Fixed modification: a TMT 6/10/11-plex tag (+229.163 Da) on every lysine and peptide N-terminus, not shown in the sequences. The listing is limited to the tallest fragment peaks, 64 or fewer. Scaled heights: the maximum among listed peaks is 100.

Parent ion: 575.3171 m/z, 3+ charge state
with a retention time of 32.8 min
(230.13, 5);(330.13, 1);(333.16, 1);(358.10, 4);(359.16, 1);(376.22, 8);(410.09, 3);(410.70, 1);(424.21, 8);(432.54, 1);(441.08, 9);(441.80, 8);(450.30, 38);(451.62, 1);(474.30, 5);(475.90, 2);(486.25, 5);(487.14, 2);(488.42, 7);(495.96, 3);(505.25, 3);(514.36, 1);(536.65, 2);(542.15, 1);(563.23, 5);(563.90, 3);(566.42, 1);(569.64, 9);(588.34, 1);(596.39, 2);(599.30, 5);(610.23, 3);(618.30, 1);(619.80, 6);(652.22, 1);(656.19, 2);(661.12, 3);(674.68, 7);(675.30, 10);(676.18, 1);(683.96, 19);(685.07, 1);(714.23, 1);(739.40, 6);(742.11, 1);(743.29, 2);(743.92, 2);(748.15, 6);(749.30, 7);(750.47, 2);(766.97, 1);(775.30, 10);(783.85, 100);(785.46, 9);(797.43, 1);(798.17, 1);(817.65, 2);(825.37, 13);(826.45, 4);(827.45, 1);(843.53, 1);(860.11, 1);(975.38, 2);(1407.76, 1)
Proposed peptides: none found

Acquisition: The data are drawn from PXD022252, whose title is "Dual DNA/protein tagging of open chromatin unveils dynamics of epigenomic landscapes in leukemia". Origin (species): Homo sapiens. Digestion: trypsin. Recorded with CID fragmentation (instrument: LTQ Orbitrap). Expect fragment mass errors of up to 0.5 m/z.